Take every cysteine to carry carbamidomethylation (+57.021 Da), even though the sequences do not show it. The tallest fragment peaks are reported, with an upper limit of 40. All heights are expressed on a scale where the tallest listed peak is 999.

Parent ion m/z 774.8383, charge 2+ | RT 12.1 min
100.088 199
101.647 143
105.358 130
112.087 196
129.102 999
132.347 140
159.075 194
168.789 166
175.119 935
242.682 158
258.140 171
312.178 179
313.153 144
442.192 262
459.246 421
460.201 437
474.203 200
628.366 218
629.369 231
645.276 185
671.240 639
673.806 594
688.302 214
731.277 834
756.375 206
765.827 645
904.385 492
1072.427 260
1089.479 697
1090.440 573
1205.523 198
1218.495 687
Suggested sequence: SDKEGQESNDFHR (confident)
PTMs: none
Formula: C62H93N21O26
Monoisotopic mass: 1547.6601 Da
Cleavages seen: 7 of 12
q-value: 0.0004
From protein: Cytochrome P450 (AXG93_4382s1130, A0A176VNV8)
Protein positions: 209-221
Precursor neutral mass: 1547.662 Da
Order taken from the database: S1-D2, G5-Q6, E7-D10
Fragment ions:
- 112.087: imm R-NH3
- 175.119: y1
- 312.178: y2
- 313.153: b3-H2O
- 442.192: b4-H2O
- 459.246: y3
- 460.201: b4
- 645.276: b6
- 673.806: y11 2+
- 765.827: p-H2O 2+
- 904.385: y7
- 1072.427: b10-H2O
- 1089.479: y9
- 1090.440: b10
- 1218.495: y10

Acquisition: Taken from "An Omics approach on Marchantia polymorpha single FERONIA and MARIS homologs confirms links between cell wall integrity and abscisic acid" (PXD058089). Organism: Marchantia polymorpha. The sample: run type: fraction series; material: thallus with rhizoids; pooled conditions: Tak-1, Tak-2, Mpfer-1, Mpmri-1; extract: strong cation exchange fractionation; fraction: SCX fraction 7. Protease used: trypsin. Instrument = Q Exactive Plus; fragmentation = HCD.